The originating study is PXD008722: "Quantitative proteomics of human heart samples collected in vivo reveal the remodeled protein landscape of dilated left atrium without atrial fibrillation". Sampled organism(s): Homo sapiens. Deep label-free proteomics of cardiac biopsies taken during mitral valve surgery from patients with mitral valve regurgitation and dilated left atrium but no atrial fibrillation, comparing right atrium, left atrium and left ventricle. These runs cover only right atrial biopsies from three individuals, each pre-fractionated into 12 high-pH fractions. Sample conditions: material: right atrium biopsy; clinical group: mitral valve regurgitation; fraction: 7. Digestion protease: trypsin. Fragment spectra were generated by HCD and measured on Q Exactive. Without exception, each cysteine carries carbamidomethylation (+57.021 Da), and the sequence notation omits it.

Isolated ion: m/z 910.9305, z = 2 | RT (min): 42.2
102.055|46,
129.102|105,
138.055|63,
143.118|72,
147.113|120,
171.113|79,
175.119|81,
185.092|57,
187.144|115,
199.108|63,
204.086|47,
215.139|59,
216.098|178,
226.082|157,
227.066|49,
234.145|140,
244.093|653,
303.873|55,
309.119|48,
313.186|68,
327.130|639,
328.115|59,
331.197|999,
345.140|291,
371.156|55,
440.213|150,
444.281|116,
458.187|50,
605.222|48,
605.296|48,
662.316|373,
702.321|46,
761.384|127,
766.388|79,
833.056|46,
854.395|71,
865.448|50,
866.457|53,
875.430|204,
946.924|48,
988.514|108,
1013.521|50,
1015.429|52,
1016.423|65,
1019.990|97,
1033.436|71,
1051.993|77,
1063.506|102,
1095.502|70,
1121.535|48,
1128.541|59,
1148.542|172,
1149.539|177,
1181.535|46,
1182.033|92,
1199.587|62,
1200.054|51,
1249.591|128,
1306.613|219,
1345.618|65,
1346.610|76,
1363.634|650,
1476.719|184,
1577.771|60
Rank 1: no reliable match